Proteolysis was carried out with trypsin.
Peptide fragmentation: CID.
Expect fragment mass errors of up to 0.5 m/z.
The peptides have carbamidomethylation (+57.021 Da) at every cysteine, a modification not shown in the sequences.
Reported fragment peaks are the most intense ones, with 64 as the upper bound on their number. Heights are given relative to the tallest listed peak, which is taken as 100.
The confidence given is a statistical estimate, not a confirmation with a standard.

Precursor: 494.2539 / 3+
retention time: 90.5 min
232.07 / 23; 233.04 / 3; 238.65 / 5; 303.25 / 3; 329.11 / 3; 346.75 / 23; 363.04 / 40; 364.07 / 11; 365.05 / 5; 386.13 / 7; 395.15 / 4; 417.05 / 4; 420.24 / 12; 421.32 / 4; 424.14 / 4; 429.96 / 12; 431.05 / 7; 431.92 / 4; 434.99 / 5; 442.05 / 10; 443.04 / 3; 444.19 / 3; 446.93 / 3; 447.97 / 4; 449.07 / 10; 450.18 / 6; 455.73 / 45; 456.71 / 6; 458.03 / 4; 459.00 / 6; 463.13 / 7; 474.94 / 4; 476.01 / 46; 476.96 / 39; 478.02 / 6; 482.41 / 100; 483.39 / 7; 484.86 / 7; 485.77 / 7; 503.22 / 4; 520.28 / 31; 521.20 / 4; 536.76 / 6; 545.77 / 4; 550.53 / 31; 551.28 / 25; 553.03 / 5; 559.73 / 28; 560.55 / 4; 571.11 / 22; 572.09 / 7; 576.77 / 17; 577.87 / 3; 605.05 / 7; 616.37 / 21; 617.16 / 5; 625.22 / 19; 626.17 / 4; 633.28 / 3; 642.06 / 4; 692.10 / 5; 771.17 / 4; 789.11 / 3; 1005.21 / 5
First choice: GGTLLEAFSELMGR - 99%
Modified residues: none | Elemental formula: C64H105N17O21S | Calculated mass: 1479.7392 Da | Share of listed intensity explained: 56% | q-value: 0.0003 | Residues the ladder does not order: G1-T3, G13-R14
Fragment matches:
232.07 / 23 "y2"; 233.04 / 3 "none"; 238.65 / 5 "none"; 303.25 / 3 "none"; 329.11 / 3 "b4"; 346.75 / 23 "y6 2+"; 363.04 / 40 "y3"; 364.07 / 11 "y3 13C"; 365.05 / 5 "none"; 386.13 / 7 "none"; 395.15 / 4 "none"; 417.05 / 4 "none"; 420.24 / 12 "y7 2+"; 421.32 / 4 "none"; 424.14 / 4 "b5-H2O"; 429.96 / 12 "b9-H2O 2+ or b9-NH3 2+"; 431.05 / 7 "none"; 431.92 / 4 "none"; 434.99 / 5 "none"; 442.05 / 10 "b5"; 443.04 / 3 "b5 13C"; 444.19 / 3 "none"; 446.93 / 3 "none"; 447.97 / 4 "none"; 449.07 / 10 "none"; 450.18 / 6 "none"; 455.73 / 45 "y8 2+"; 456.71 / 6 "none"; 458.03 / 4 "none"; 459.00 / 6 "none"; 463.13 / 7 "none"; 474.94 / 4 "none"; 476.01 / 46 "y4"; 476.96 / 39 "none"; 478.02 / 6 "none"; 482.41 / 100 "none"; 483.39 / 7 "none"; 484.86 / 7 "none"; 485.77 / 7 "none"; 503.22 / 4 "none"; 520.28 / 31 "y9 2+"; 521.20 / 4 "none"; 536.76 / 6 "none"; 545.77 / 4 "none"; 550.53 / 31 "b11-H2O 2+"; 551.28 / 25 "none"; 553.03 / 5 "none"; 559.73 / 28 "b11 2+"; 560.55 / 4 "none"; 571.11 / 22 "b6"; 572.09 / 7 "b6 13C"; 576.77 / 17 "y10 2+"; 577.87 / 3 "none"; 605.05 / 7 "y5"; 616.37 / 21 "b12-H2O 2+"; 617.16 / 5 "none"; 625.22 / 19 "b12 2+"; 626.17 / 4 "none"; 633.28 / 3 "y11 2+"; 642.06 / 4 "b7"; 692.10 / 5 "y6"; 771.17 / 4 "none"; 789.11 / 3 "b8"; 1005.21 / 5 "b10"